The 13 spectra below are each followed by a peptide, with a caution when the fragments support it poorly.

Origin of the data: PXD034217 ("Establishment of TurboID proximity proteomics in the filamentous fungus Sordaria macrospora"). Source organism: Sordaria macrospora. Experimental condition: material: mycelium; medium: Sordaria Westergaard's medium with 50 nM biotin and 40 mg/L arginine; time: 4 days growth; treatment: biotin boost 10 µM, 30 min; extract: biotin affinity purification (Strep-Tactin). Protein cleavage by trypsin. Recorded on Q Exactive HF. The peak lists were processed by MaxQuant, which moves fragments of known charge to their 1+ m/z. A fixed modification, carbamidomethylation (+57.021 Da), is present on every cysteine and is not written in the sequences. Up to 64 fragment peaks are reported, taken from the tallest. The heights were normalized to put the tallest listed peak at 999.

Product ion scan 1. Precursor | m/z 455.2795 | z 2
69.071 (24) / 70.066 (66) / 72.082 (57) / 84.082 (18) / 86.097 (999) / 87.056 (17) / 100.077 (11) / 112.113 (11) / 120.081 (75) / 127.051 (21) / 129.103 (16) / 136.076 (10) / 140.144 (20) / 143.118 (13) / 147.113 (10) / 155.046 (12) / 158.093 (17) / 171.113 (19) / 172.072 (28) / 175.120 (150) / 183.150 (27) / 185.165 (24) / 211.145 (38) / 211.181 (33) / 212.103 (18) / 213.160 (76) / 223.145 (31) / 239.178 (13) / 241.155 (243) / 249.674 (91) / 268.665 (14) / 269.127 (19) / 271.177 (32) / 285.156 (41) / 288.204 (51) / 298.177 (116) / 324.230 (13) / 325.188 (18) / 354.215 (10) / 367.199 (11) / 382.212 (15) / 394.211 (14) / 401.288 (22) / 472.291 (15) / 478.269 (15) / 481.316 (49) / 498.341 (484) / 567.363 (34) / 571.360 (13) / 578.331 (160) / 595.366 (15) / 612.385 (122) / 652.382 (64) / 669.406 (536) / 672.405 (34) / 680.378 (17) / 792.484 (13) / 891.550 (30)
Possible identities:
1. LPSNPILR [0.25]
2. LPSNIPLR [0.15]
Precursor neutral mass: 908.544 Da
Fragment assignments, taking the likeliest candidate: 70.066: immonium P | 86.097: immonium L/I | 87.056: immonium N | 158.093: y1-NH3 | 175.120: y1 | 183.150: a2 | 211.145: b2 | 212.103: NP internal | 249.674: y4++ | 271.177: y2-NH3 | 288.204: y2 | 298.177: b3 | 324.230: PIL internal | 325.188: NPI internal | 394.211: b4-H2O | 401.288: y3 | 481.316: y4-NH3 | 498.341: y4 | 612.385: y5

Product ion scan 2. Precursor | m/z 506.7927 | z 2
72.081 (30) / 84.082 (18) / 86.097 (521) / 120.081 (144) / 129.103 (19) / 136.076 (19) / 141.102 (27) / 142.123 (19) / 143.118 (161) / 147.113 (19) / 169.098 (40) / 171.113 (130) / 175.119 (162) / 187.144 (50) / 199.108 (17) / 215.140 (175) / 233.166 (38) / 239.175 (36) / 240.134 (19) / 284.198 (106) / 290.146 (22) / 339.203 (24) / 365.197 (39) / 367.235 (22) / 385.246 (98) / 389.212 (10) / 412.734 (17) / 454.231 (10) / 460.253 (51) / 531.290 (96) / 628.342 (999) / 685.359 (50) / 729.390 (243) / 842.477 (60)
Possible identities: no peptide assigned
Precursor neutral mass: 1011.571 Da

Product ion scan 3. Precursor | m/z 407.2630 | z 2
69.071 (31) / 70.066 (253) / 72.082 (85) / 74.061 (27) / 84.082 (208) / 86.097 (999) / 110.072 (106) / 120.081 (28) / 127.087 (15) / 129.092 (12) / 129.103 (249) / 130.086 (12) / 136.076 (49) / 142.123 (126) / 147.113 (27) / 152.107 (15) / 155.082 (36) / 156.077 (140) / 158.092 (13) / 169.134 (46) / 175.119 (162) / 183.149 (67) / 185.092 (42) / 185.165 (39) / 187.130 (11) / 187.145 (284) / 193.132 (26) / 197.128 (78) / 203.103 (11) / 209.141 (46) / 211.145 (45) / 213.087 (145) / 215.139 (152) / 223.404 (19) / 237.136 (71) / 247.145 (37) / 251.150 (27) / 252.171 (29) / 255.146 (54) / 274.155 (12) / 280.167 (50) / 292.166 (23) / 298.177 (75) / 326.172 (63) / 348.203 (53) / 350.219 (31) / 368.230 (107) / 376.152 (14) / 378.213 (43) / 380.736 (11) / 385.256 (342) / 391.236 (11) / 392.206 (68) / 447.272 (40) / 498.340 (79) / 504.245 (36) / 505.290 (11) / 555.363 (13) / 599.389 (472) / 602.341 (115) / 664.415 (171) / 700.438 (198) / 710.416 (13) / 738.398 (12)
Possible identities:
1. ITTIPLR [0.90]
Explained intensity: 58%; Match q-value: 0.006; Precursor neutral mass: 812.511 Da
Fragment assignments: 70.066: immonium P | 74.061: immonium T | 86.097: immonium L/I | 158.092: y1-NH3 | 175.119: y1 | 183.149: IP-CO internal | 185.092: TT-H2O internal | 187.145: a2 | 197.128: b2-H2O | 203.103: TT internal | 211.145: IP internal | 215.139: b2 | 298.177: b3-H2O | 368.230: y3-NH3 | 385.256: y3 | 498.340: y4 | 599.389: y5 | 700.438: y6

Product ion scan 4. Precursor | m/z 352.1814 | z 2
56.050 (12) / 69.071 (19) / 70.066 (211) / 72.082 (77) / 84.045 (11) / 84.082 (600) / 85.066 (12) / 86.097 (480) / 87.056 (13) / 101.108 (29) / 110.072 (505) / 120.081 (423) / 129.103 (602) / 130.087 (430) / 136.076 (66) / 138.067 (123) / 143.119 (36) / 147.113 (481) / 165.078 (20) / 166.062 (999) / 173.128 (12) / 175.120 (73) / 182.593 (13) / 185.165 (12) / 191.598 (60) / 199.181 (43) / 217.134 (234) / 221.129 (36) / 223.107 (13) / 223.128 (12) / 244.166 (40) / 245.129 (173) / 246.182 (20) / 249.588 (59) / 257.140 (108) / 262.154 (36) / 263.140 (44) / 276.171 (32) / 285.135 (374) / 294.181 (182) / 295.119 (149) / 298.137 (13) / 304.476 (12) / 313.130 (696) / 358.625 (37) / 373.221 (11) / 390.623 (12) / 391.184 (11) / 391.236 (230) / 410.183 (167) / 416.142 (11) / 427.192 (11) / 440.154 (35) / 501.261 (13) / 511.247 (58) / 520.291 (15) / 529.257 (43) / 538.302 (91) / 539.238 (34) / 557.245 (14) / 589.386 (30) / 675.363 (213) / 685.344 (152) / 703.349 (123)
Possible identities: no confident match
Precursor neutral mass: 702.348 Da

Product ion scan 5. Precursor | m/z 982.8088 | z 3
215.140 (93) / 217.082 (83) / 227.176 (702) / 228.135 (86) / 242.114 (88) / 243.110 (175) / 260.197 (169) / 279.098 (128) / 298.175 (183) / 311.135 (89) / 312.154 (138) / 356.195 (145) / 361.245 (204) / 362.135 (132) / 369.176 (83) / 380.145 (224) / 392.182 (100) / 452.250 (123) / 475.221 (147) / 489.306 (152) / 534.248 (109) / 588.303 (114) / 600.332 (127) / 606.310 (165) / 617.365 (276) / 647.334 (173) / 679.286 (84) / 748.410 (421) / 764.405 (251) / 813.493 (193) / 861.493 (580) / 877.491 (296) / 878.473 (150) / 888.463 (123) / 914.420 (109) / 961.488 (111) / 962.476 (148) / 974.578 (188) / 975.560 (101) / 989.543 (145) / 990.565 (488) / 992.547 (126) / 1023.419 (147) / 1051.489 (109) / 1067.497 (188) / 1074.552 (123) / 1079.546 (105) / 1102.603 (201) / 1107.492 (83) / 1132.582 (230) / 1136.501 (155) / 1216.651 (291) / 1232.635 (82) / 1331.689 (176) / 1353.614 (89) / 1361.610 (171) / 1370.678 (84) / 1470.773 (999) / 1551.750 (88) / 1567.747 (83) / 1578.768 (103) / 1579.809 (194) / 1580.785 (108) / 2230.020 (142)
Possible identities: unassigned
Precursor neutral mass: 2945.405 Da

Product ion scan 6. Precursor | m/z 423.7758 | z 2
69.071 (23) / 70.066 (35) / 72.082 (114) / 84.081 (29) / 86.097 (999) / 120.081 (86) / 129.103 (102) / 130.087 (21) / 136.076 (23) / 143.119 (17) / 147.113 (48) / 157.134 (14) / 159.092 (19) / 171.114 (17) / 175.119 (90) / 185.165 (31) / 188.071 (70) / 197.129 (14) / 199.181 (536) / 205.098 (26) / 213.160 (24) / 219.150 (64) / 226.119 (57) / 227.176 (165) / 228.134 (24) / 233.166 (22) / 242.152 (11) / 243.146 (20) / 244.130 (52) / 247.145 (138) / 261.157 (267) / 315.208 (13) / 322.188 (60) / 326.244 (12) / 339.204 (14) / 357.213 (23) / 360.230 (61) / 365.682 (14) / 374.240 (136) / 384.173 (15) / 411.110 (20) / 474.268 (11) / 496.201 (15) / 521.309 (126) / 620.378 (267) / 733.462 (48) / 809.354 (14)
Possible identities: unassigned
Precursor neutral mass: 845.537 Da

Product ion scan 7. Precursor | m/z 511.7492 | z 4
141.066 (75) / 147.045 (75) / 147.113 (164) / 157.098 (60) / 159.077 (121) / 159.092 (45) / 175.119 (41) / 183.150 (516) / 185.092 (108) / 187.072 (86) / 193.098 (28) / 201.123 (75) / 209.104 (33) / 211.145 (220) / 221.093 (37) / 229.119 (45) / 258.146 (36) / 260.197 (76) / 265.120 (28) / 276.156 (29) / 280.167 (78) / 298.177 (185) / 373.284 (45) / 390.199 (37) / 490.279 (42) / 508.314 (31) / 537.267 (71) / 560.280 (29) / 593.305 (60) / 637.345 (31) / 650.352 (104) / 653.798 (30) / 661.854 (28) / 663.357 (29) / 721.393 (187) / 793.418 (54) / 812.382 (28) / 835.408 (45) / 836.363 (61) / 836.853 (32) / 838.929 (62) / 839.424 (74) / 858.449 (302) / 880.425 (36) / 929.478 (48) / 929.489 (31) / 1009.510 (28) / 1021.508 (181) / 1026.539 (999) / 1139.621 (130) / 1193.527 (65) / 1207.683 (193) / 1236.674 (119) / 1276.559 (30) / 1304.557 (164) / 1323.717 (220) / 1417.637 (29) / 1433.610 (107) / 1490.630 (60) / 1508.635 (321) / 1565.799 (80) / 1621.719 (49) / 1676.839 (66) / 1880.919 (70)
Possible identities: unidentified
Precursor neutral mass: 2042.968 Da

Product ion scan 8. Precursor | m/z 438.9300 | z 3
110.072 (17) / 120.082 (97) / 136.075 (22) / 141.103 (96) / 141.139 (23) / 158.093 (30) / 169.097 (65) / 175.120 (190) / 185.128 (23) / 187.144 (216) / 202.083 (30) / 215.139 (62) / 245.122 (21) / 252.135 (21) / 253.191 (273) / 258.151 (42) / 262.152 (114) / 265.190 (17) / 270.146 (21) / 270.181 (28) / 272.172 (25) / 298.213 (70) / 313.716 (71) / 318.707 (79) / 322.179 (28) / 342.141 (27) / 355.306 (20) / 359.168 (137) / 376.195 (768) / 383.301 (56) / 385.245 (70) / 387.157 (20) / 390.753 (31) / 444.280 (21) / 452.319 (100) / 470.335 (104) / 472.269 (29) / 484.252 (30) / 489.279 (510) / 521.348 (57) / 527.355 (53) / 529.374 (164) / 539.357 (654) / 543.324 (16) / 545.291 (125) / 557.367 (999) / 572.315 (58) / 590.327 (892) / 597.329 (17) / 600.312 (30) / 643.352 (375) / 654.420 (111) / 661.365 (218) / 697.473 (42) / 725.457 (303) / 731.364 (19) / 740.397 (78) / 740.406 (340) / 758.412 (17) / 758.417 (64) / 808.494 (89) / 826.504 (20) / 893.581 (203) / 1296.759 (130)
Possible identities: unassigned
Precursor neutral mass: 1313.768 Da

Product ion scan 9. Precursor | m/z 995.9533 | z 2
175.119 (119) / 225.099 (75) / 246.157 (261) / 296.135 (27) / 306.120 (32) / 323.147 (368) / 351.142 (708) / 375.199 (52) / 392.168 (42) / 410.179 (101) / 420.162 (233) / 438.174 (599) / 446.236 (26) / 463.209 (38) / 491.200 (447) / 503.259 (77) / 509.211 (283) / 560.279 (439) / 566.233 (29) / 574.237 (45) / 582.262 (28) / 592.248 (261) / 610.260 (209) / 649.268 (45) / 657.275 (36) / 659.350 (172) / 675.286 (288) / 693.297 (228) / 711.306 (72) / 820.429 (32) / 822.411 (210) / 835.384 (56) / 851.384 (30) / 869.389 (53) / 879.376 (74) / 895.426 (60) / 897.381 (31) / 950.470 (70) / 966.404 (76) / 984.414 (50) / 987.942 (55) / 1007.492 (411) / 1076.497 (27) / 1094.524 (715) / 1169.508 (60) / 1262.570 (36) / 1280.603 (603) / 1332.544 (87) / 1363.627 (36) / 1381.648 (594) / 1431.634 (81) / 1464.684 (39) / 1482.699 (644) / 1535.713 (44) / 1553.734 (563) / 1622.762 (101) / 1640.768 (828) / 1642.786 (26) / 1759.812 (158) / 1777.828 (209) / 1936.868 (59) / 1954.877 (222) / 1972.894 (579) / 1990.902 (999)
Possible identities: not identified
Precursor neutral mass: 1989.892 Da

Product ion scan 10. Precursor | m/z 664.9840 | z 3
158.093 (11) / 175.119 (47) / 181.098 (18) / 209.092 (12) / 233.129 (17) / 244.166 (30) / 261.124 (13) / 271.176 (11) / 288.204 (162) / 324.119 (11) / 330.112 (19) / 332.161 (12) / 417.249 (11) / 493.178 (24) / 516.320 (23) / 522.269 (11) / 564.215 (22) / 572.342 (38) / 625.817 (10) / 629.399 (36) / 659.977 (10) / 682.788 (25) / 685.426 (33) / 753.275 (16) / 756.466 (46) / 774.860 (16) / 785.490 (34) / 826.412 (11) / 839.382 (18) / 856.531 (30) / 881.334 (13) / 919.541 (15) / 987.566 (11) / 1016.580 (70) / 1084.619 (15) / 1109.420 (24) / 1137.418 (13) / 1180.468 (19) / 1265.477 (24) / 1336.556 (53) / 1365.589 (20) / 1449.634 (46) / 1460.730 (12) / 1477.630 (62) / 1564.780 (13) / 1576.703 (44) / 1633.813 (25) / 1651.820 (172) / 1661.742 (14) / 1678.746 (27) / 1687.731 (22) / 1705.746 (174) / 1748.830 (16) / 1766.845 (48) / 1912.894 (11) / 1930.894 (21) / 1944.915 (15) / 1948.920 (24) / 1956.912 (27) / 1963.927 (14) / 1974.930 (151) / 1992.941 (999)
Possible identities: no peptide assigned
Precursor neutral mass: 1991.930 Da

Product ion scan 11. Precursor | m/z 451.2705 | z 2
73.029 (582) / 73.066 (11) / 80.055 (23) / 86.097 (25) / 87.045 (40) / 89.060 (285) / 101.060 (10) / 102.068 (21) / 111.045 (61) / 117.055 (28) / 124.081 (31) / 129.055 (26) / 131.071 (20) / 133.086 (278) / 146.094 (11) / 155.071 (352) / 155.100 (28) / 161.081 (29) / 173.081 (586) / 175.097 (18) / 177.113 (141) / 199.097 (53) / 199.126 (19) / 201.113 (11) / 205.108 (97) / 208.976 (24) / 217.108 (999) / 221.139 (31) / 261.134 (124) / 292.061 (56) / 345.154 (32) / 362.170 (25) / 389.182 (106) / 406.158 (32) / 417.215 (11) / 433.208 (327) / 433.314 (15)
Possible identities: no peptide assigned
Precursor neutral mass: 900.526 Da

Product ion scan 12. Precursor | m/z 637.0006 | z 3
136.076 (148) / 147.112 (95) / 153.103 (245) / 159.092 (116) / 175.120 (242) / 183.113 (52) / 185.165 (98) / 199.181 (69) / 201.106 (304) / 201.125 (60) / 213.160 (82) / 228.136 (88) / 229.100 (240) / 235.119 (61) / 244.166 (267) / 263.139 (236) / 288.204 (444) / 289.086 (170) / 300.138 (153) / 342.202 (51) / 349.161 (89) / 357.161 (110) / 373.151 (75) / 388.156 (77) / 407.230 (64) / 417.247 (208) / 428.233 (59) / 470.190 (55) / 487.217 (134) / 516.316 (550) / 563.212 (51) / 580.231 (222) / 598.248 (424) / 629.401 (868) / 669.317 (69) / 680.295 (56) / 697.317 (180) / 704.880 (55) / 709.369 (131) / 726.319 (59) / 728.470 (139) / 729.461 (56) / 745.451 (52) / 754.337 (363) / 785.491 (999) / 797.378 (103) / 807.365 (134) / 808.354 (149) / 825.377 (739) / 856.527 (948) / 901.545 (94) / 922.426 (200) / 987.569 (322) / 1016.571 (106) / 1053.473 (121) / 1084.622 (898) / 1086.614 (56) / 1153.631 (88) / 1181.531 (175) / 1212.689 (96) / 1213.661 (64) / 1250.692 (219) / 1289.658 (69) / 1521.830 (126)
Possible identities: none found
Precursor neutral mass: 1907.980 Da

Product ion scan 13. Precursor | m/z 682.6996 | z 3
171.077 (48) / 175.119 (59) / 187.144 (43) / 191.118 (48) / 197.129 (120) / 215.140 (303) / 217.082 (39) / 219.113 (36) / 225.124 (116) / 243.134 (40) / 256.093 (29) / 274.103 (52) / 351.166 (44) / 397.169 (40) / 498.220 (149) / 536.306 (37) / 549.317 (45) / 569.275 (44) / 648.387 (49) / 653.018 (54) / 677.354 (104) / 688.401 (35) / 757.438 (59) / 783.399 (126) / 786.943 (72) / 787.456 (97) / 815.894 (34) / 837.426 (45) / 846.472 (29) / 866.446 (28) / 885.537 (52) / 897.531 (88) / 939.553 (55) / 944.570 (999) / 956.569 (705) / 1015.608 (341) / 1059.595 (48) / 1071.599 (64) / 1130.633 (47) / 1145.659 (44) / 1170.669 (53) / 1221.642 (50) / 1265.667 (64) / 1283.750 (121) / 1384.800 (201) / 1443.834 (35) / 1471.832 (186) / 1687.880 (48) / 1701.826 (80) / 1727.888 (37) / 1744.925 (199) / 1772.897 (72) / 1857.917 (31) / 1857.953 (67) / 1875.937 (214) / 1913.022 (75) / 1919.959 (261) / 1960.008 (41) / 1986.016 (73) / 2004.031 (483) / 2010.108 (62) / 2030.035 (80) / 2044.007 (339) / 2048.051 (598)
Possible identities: no confident match
Precursor neutral mass: 2045.077 Da